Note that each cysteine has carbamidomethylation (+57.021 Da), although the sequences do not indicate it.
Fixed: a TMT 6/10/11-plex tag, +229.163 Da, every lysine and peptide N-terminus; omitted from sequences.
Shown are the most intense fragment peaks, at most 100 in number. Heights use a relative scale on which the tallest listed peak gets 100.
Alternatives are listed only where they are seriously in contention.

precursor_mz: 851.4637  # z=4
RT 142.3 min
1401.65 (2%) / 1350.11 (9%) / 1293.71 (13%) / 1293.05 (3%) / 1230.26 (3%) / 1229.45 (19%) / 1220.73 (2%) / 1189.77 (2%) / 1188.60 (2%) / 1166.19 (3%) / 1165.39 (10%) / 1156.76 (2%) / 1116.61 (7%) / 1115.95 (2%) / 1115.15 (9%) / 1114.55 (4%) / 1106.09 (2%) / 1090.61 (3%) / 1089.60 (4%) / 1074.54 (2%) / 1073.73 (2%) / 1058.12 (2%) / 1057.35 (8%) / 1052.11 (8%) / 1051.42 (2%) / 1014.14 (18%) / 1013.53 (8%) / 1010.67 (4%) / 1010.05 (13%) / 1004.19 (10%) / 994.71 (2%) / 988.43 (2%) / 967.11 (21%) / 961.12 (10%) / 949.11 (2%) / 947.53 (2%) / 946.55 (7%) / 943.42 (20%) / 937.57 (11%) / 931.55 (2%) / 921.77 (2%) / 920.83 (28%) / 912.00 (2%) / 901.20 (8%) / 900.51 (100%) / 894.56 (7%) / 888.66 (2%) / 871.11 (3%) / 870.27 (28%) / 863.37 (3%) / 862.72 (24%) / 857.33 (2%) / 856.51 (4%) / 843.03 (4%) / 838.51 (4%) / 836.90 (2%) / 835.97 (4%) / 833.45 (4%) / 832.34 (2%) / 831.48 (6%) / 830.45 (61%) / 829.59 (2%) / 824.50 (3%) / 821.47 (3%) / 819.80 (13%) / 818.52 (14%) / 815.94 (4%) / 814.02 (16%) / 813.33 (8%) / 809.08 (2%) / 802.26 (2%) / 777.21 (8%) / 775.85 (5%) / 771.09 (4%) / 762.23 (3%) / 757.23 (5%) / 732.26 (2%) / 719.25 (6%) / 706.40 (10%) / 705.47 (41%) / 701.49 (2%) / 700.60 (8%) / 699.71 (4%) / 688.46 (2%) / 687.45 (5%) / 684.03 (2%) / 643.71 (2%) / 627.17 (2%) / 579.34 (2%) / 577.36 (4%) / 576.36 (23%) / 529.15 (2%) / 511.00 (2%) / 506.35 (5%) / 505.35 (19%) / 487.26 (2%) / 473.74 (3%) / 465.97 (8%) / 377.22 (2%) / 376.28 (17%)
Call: M[Oxidation]VPKPEEINLLTGESDTQQIEAEK
Chance of being right: 99%
PTMs: oxidation on M1
Elemental formula: C139[13C]12H251N32[15N]3O50S
Calculated monoisotopic mass: 3401.8208 Da
Bond coverage: 12 of 23
Neutral mass: 3401.826 Da
Cleavage: one end was not made by the enzyme
Residues the ladder does not order: M1-E6, E7-L11, S15-T17
Labelled peaks: 376.28 -> y1, 505.35 -> y2, 506.35 -> y2 isotope, 576.36 -> y3, 577.36 -> y3 isotope, 687.45 -> y4-H2O, 705.47 -> y4, 706.40 -> y4 isotope, 818.52 -> y5, 870.27 -> b11²⁺, 920.83 -> b12²⁺, 946.55 -> y6, 947.53 -> y6 isotope, 949.11 -> b13²⁺, 1010.67 -> b5-NH3, 1013.53 -> b14²⁺, 1074.54 -> y7, 1156.76 -> b6, 1165.39 -> b17²⁺, 1229.45 -> b18²⁺, 1350.11 -> b20²⁺

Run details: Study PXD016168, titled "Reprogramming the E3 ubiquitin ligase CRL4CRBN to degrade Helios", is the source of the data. The biological material was derived from Homo sapiens. Conditions of this sample: run type: fraction series; strain: Jurkat; material: cells; health: T-cell acute lymphoblastic leukemia cell line; time: 4 hours; tmt channels: vehicle (DMSO) x3, ALV1 1 µM, ALV2 1 µM; fraction: 8. The digest was prepared with trypsin. Mass spectrometer Orbitrap Fusion Lumos, fragmentation CID. Low-resolution MS/MS; allow 0.5 m/z on fragment masses.